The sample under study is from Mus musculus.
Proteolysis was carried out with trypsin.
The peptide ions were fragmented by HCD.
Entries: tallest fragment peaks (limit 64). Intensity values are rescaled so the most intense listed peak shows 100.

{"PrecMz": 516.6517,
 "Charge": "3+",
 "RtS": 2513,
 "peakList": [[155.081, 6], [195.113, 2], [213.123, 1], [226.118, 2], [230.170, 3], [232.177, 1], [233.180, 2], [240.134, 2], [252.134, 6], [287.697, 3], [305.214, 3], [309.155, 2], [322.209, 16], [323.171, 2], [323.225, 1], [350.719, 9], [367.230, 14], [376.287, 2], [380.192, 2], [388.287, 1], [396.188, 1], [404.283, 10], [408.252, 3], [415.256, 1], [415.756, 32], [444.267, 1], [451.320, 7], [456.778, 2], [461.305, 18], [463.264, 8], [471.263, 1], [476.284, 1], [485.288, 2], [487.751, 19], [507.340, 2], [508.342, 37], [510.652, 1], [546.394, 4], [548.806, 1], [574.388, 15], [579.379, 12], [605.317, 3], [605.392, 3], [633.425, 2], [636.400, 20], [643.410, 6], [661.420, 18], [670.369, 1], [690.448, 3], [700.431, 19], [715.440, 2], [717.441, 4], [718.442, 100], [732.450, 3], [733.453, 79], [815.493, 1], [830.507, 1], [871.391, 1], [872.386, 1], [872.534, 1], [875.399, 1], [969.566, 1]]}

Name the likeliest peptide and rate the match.
[TMTpro]-VGLSGPPGAGK[TMTpro] (very strong)

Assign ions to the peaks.
718.442 b5; 733.453 y5; 508.342 y2; 415.756 y6^2; 636.400 y4; 700.431 b5-18; 661.420 b4; 461.305 b2; 574.388 b3; 367.230 y5^2; 579.379 y3; 404.283 b1; 451.320 y1; 252.134 internal GPP; 155.081 internal GP; 643.410 b4-18; 546.394 a3; 305.214 intact tag; 690.448 a5; 323.171 internal PPGA; 633.425 a4; 376.287 a1; 309.155 internal GPPG; 380.192 internal PPGAG; 226.118 internal PGA; 195.113 internal PP; 444.267 y7^2; 815.493 b6; 969.566 b8; 830.507 y6; 510.652 prec-18^3

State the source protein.
Methylmalonic aciduria type A homolog, mitochondrial (Mmaa, Q8C7H1), residues 143 to 153.

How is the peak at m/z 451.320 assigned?
The m/z 451.320 peak is y1, meaning the last residue (K), charge 1+.

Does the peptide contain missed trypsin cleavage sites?
None.

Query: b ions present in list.
b1, b2, b3, b4, b5, b6 and b8.